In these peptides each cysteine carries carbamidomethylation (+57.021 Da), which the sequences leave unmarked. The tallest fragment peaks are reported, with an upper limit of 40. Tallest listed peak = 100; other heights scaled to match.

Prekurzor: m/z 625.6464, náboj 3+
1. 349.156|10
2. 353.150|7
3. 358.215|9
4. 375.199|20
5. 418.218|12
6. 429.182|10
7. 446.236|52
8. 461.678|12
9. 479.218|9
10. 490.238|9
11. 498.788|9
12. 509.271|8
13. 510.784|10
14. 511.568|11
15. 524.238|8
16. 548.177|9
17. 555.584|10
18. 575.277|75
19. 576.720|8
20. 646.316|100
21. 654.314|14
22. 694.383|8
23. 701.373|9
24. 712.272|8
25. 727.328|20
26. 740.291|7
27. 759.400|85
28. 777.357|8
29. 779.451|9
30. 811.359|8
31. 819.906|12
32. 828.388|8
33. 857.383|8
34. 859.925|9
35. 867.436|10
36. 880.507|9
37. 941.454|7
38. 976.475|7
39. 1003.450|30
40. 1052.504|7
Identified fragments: 375.199 -> y3; 446.236 -> y4; 575.277 -> y5; 646.316 -> y6; 727.328 -> b6; 759.400 -> y7; 1003.450 -> b8
Interpretation: FTYSEVEFLLAEAAER, 90%
Formula: C86H127N19O28; Calculated mass: 1873.9098 Da; Precursor mass error: +4.0 ppm; Bonds covered: 7 of 15; Source protein: RagB/SusD domain protein (Fjoh_0404, A5FMX2); Taxon: Flavobacterium johnsoniae; Peptide ends: one end was not made by the enzyme; Residues whose order the peaks leave open: F1-V6, E7-F8, A14-R16

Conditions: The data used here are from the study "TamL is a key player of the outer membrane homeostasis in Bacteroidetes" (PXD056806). Origin (species): Flavobacterium johnsoniae. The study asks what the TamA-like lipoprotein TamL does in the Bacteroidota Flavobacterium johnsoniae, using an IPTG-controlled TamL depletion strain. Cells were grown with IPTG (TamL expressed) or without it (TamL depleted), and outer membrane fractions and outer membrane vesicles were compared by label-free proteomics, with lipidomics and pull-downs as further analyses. Sample conditions: medium: CYE medium. The digest was prepared with trypsin. The mass spectrometer was timsTOF Pro.